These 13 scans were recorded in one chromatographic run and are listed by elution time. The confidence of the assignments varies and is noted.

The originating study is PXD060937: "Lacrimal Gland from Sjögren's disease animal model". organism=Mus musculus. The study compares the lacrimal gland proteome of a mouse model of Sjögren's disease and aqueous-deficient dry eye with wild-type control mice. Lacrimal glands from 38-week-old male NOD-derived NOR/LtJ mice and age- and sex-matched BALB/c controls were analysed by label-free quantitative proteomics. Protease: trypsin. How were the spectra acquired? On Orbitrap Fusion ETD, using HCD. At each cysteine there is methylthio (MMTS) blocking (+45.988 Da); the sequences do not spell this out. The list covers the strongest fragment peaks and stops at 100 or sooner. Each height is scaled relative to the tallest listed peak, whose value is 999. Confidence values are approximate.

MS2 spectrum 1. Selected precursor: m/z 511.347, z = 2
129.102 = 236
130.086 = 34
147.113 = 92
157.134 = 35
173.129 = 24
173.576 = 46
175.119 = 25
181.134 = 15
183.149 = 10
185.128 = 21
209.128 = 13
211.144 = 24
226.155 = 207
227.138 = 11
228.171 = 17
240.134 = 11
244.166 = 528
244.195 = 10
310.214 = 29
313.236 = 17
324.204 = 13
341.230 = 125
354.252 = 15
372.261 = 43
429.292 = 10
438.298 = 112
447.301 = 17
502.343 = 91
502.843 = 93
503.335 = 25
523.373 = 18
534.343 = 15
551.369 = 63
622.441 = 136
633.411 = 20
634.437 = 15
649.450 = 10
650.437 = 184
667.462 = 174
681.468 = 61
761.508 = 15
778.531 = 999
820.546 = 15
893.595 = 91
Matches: unassigned

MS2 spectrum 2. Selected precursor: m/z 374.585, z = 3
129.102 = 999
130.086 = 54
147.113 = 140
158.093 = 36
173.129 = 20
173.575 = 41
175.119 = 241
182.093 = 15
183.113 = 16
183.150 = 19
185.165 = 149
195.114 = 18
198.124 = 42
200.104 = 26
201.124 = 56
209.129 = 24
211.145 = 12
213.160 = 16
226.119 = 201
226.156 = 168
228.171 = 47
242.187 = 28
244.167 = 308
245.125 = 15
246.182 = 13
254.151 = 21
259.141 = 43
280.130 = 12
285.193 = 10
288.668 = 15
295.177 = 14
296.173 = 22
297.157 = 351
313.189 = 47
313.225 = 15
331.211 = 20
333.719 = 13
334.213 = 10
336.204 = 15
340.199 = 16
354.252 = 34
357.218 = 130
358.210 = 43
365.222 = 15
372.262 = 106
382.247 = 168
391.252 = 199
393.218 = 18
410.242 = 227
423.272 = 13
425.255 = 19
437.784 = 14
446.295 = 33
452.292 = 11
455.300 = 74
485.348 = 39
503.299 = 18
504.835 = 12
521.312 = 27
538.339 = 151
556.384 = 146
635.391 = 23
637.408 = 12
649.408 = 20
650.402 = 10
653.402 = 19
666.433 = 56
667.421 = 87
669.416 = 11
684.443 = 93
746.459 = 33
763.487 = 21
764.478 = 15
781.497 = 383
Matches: no confident match

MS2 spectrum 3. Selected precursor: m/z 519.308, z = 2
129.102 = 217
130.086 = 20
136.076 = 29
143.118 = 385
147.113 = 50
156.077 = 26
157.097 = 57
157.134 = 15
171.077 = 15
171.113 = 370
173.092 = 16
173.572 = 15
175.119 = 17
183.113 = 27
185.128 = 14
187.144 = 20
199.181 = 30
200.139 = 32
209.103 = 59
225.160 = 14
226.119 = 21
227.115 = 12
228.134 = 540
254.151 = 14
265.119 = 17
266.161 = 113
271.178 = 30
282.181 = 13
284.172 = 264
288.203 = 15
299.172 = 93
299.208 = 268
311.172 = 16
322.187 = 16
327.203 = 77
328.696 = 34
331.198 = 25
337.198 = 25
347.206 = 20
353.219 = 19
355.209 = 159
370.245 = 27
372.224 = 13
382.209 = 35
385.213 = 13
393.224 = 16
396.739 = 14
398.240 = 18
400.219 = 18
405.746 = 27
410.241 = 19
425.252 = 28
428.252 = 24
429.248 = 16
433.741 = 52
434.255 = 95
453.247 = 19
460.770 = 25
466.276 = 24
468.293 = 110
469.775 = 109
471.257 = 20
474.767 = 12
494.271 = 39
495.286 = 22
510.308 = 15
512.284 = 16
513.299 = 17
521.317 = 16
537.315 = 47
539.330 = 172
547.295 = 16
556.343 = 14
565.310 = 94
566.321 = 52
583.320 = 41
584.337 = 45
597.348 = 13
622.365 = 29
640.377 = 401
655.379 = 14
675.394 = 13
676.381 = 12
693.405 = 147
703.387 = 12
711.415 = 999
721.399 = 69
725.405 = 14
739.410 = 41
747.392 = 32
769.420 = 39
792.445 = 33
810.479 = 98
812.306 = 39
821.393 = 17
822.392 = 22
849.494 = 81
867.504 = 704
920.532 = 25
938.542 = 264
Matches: not identified

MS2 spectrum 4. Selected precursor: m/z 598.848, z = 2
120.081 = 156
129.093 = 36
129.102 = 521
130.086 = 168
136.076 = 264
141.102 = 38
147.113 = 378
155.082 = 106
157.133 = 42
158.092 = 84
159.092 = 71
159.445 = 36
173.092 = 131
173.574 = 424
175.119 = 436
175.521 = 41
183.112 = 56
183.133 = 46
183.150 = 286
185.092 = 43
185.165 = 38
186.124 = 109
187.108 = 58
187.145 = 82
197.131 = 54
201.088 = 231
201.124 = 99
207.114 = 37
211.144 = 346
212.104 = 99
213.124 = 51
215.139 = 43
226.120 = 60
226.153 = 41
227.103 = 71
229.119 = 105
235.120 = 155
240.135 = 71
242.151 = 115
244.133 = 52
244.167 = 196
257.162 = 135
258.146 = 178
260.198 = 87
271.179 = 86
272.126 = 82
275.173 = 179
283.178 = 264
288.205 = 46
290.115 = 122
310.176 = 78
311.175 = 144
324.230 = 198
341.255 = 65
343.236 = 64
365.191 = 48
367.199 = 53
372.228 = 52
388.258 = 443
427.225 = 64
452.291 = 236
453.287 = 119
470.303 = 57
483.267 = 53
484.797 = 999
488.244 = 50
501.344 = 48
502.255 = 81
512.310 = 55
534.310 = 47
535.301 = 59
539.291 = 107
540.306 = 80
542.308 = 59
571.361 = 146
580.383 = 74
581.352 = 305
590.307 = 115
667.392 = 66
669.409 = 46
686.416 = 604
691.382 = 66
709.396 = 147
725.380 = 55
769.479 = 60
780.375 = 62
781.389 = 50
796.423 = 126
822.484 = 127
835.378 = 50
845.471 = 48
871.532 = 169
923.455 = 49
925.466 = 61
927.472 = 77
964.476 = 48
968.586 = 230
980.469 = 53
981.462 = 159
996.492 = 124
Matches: unidentified

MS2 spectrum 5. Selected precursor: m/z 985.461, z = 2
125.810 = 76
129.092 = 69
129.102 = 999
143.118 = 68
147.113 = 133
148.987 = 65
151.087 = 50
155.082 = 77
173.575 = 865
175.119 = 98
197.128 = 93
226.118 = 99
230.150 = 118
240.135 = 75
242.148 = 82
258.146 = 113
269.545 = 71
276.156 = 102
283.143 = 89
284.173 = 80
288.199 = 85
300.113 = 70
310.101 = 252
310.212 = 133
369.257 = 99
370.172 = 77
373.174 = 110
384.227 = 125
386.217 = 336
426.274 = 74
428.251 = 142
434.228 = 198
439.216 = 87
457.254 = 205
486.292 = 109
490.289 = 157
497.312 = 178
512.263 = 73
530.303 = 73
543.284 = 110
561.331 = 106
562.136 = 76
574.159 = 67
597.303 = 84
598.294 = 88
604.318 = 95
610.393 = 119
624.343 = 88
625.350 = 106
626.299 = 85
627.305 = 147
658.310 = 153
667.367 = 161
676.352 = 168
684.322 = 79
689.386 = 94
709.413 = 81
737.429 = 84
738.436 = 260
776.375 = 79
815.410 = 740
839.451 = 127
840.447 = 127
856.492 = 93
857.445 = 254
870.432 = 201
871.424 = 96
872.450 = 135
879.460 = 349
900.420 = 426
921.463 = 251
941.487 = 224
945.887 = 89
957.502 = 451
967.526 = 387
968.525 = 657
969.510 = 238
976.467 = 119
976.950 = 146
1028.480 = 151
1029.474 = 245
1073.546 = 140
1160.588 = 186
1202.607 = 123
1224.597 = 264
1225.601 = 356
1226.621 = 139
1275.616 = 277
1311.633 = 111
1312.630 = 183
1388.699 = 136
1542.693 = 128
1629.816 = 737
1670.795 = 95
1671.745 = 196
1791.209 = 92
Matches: none found

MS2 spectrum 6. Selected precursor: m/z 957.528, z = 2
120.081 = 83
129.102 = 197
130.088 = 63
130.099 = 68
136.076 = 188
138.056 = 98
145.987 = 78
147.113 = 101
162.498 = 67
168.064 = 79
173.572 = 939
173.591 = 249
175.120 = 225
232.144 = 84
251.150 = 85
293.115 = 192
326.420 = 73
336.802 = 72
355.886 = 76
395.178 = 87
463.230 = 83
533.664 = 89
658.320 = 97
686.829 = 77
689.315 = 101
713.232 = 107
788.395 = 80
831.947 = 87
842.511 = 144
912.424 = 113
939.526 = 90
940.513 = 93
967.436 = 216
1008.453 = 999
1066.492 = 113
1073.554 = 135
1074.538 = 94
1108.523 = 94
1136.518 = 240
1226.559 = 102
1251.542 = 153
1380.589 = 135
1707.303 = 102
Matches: no reliable match

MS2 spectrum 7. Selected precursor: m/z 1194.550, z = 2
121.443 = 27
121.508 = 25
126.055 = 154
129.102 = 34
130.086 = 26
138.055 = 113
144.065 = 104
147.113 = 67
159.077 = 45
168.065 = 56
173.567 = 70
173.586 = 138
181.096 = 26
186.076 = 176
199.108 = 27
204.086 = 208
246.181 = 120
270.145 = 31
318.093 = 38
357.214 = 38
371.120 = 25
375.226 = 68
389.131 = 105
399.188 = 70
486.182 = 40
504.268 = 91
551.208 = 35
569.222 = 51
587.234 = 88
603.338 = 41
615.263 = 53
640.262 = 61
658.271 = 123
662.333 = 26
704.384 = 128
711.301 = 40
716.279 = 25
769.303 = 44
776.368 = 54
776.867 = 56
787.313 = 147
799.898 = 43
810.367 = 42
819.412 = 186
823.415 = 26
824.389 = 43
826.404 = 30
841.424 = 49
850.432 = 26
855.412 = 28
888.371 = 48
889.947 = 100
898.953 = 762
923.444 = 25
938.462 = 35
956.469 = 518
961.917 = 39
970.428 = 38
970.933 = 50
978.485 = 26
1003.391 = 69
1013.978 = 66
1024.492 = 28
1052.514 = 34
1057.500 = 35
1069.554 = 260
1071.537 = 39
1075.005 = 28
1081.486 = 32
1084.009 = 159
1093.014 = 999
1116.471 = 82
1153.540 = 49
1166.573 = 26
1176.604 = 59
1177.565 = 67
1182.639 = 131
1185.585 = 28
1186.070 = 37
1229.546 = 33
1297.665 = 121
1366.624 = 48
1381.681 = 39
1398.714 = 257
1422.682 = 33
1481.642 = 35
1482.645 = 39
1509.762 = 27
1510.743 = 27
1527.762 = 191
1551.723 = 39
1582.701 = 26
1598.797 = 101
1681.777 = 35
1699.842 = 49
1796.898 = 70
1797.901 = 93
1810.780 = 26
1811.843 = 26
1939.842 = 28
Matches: unidentified

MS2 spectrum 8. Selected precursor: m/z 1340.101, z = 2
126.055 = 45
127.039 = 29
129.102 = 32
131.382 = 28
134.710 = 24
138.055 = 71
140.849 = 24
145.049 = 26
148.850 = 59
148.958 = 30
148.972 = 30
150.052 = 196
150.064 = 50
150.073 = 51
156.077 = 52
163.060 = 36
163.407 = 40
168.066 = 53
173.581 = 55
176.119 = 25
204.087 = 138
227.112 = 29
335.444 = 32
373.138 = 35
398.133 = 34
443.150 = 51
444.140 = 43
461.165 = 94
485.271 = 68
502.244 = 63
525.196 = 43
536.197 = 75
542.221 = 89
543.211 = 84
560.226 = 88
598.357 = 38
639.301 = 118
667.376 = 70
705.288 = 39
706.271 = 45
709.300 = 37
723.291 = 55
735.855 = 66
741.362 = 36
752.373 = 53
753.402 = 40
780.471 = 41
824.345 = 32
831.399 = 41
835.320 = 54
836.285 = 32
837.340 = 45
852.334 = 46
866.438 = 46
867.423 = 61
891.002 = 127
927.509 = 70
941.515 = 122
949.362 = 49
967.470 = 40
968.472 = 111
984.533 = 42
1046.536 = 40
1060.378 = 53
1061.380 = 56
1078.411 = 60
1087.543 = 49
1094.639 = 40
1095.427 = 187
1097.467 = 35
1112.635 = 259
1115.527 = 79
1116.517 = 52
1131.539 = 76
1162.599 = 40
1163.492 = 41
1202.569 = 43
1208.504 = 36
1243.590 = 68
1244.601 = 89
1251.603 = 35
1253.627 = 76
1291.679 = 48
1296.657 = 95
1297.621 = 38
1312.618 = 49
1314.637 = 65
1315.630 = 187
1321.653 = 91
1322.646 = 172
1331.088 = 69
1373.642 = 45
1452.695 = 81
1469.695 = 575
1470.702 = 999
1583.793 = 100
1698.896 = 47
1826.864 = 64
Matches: no peptide assigned

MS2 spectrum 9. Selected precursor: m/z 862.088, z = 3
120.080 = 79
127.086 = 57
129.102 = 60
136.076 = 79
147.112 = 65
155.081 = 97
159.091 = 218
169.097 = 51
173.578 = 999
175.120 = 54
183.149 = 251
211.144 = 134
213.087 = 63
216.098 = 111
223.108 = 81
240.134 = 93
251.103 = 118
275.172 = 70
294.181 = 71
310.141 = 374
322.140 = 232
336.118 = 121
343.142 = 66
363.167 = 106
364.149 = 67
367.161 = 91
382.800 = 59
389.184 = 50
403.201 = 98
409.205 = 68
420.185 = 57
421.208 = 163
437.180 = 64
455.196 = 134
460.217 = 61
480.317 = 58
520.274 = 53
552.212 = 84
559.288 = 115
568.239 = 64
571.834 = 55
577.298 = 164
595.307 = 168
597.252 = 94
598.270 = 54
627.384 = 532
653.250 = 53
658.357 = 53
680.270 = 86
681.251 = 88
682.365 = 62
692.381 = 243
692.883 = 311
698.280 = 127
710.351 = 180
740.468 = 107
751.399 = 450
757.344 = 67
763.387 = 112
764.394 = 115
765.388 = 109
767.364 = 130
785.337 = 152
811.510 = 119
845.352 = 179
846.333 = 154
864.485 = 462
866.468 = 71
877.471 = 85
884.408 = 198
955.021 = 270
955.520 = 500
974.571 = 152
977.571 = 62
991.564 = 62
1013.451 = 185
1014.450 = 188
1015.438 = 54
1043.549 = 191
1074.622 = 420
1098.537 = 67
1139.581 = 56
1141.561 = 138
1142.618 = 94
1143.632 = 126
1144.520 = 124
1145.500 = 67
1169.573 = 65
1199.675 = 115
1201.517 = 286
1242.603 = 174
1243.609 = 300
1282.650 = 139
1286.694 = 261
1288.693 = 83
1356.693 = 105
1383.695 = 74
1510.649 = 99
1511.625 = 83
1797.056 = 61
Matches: unidentified

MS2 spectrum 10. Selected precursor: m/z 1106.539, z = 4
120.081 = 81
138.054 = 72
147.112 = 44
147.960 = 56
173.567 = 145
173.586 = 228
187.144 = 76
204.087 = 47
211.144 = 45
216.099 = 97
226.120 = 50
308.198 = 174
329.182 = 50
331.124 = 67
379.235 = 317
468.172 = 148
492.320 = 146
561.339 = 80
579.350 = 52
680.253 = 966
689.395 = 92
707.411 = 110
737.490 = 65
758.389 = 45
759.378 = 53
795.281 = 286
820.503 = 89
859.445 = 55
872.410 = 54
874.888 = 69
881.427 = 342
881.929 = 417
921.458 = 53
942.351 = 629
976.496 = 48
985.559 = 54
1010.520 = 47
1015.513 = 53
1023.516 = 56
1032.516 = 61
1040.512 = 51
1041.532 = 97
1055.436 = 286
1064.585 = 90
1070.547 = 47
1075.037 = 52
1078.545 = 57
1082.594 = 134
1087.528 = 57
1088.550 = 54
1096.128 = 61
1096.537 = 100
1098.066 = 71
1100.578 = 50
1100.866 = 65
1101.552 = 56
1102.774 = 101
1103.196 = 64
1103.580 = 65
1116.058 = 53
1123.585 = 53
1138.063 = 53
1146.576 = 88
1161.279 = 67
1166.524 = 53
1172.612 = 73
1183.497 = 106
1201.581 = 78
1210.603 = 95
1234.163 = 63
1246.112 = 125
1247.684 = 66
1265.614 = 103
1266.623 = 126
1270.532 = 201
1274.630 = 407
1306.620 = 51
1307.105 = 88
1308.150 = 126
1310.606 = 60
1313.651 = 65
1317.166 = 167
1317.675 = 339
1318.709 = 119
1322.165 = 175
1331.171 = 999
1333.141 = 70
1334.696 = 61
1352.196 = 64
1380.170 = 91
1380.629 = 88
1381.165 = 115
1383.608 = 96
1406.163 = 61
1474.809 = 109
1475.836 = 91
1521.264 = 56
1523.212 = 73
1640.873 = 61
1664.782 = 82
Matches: no peptide assigned

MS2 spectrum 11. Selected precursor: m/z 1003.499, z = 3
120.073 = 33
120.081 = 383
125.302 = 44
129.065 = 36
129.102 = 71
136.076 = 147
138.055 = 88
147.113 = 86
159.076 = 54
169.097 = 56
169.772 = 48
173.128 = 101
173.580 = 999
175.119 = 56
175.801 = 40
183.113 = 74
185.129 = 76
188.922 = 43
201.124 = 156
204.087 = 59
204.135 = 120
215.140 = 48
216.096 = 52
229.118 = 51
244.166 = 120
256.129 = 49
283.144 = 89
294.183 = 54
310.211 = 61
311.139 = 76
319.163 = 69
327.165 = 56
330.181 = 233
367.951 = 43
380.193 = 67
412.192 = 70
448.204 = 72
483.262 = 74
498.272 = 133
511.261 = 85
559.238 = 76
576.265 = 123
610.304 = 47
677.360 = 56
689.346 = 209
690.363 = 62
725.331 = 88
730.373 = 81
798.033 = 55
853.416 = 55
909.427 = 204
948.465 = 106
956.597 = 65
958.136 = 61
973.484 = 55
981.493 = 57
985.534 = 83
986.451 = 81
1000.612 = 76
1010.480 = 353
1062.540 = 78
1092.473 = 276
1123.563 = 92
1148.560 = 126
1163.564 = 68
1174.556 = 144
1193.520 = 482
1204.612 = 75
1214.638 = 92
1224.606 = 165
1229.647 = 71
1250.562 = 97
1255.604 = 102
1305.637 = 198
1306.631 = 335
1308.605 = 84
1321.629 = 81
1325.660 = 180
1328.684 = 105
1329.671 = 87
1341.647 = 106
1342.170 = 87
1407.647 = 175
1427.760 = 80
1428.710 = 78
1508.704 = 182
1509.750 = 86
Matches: none found

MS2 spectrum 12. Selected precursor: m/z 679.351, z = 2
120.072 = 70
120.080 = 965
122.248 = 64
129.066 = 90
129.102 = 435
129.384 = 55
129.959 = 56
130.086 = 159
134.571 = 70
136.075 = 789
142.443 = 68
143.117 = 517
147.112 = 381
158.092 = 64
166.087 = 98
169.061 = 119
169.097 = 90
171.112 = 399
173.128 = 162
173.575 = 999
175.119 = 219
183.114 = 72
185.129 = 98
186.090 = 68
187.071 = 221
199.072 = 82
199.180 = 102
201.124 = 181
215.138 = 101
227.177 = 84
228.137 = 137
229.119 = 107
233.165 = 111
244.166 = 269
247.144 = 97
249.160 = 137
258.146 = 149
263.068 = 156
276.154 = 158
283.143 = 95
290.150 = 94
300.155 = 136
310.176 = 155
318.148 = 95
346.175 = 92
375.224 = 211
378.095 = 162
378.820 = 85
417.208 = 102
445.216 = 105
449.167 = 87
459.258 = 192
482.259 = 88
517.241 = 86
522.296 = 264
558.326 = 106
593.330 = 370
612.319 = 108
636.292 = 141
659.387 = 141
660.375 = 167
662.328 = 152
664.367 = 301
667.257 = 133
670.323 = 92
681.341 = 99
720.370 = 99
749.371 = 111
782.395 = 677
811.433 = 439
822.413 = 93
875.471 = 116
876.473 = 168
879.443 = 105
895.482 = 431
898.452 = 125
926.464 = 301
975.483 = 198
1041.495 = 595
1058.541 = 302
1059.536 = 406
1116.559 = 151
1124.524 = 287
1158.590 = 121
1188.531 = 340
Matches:
1) EGLYITEEIYK | 0.90
Peak annotations: [(147.112, "y1 +K"), (310.176, "y2 +Y"), (681.341, "y5 +EEI"), (782.395, "y6 +T"), (895.482, "y7 +I"), (1058.541, "y8 +Y"), (187.071, "b2 +EG"), (300.155, "b3 +L"), (129.102, "y1-H2O"), (130.086, "y1-NH3"), (169.061, "b2-H2O"), (136.075, "immonium Y")]

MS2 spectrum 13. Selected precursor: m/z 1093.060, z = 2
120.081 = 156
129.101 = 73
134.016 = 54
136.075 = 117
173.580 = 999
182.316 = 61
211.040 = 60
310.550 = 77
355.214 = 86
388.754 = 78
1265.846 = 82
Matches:
1) KLTQNQECVLKEQLEAHK | 0.60
Peak annotations: [(355.214, "y3 +AHK"), (129.101, "y1-H2O")]